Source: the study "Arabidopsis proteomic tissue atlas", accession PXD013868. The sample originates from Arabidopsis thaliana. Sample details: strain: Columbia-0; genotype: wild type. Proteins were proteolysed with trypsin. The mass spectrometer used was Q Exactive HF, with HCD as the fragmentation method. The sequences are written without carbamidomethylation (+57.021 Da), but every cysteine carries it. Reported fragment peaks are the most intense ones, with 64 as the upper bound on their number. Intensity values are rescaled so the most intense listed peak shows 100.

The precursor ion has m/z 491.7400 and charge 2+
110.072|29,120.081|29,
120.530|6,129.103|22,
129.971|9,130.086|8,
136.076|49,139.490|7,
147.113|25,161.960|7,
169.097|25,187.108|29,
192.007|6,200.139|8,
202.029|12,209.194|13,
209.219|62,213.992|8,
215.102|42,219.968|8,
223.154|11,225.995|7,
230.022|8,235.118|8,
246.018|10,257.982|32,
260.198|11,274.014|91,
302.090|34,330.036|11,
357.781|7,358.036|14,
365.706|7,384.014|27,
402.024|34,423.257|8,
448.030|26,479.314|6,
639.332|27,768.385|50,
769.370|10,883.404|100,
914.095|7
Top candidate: VDESEYLK, 99%
Mods: none | Monoisotopic mass: 981.4655 Da | Error: -0.0 ppm | Bond coverage: 6 of 7 | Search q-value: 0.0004 | Stretches of unproven order: S4-E5
Ions assigned: 147.11 -> y1 +K, 260.20 -> y2 +L, 423.26 -> y3 +Y, 639.33 -> y5 +SE, 768.39 -> y6 +E, 883.40 -> y7 +D, 215.10 -> b2 +VD, 129.10 -> y1-H2O, 130.09 -> y1-NH3, 187.11 -> a2, 136.08 -> Y immonium